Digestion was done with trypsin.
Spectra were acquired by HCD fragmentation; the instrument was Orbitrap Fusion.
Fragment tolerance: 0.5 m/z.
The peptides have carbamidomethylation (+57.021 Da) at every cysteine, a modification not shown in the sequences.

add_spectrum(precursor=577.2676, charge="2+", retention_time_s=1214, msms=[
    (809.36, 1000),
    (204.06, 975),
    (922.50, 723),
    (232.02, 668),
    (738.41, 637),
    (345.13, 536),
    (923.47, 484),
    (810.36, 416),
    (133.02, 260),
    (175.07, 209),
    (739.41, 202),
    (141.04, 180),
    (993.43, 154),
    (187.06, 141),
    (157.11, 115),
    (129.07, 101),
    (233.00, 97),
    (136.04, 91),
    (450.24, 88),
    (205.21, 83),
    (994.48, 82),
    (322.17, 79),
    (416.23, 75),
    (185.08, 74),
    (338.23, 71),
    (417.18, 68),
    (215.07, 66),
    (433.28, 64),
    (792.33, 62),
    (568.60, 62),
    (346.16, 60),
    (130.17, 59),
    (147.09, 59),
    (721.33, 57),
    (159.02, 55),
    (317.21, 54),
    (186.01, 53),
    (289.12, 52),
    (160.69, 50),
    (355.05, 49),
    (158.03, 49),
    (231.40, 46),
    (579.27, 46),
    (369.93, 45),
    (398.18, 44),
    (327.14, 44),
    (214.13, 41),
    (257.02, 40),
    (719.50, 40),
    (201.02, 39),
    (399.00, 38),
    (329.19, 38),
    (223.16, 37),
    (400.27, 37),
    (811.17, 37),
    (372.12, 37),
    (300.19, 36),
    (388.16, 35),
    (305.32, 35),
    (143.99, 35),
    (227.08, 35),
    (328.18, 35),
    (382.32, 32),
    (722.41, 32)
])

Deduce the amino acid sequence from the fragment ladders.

Precursor record: m/z 577.2676 | charge 2+ | neutral mass 1152.521 Da.

For the y series, read from the C-terminus and start from water plus a proton (19.018):
y1 175.07: +156.05 = R
y2 322.17: +147.10 = F
y3 450.24: +128.07 = K/Q
y5 738.41: +288.17 = tentatively C(+57.02) + K/Q, order unknown
y6 809.36: +70.95 = A
y7 922.50: +113.14 = L/I
y8 993.43: +70.93 = A
Subtract the last y ion from the whole peptide (MH+): 160.10 = C(+57.02)

b-ion ladder, read starting at the N-terminus, from a single proton (1.007):
b2 232.02: +231.01 = tentatively A + C(+57.02), order unknown
b3 345.13: +113.11 = L/I
b4 416.23: +71.10 = A

The steps fix CALA{288.17}(K/Q)FR, where a mass stands for residues that they leave open. L = Leu or Ile.

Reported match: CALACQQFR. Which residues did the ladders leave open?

C[Carbamidomethyl]Q accounts for the 288.17 gap (calc. 288.089).
The whole peptide comes to 1152.517 Da, against 1152.521 measured.

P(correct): 99%
Fragment matches: {"809.36": "y6", "204.06": "a2", "922.50": "y7", "232.02": "b2", "738.41": "y5", "345.13": "b3", "923.47": "y7 isotope", "810.36": "y6 isotope", "133.02": "a1", "175.07": "y1", "739.41": "y5 isotope", "993.43": "y8", "157.11": "y1-18", "450.24": "y3", "994.48": "y8 isotope", "322.17": "y2", "416.23": "b4", "433.28": "y3-17", "792.33": "y6-17", "721.33": "y5-17", "317.21": "a3", "398.18": "b4-18", "327.14": "b3-18", "214.13": "b2-18", "388.16": "a4", "722.41": "y5-17 isotope"}